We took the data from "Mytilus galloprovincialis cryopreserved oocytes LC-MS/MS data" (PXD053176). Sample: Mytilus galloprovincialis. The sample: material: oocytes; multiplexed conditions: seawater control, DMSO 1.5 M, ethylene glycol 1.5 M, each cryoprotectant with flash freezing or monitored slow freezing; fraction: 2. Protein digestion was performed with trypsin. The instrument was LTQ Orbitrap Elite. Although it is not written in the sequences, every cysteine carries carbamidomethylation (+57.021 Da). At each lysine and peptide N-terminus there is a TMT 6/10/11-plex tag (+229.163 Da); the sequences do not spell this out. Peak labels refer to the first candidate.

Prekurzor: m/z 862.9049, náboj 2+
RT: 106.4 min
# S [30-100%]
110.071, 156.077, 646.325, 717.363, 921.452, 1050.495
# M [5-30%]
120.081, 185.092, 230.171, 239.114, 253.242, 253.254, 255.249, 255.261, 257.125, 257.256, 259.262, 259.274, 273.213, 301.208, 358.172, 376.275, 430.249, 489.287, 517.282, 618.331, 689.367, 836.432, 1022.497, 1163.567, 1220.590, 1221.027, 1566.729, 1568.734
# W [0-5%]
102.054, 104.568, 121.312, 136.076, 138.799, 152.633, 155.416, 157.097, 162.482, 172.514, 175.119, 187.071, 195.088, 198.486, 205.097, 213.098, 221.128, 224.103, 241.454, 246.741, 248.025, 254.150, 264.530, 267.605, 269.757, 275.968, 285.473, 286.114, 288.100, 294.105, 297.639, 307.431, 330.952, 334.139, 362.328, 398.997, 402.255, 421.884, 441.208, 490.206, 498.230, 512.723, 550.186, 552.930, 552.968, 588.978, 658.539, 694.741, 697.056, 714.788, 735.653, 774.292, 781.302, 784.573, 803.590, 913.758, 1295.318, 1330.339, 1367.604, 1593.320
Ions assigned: 156.077 y1, 257.125 y2, 358.172 y3, 301.208 b1, 430.249 b2, 517.282 b3, 646.325 b4, 717.363 b5, 921.452 b7, 1050.495 b8, 1220.590 b10, 239.114 y2-H2O, 441.208 y4-CH4SO, 498.230 y5-CH4SO, 273.213 a1, 402.255 a2, 489.287 a3, 618.331 a4, 689.367 a5, 1022.497 a8, 187.071 int(GE), 205.097 int(FG), 334.139 int(FGE), 102.054 imm. E, 110.071 imm. H, 120.081 imm. F, 230.171 cleaved tag
Peptide call: AESEAFGELGM[Oxidation]TTH - 99%
Elemental formula: C70[13C]4H114N17[15N]O27S
Intensity explained: 61%
Bonds covered: 11 of 13
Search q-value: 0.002
Species: Mytilus galloprovincialis
Observed mass: 1723.795 Da
Residues the ladder does not order: F6-G7, L9-G10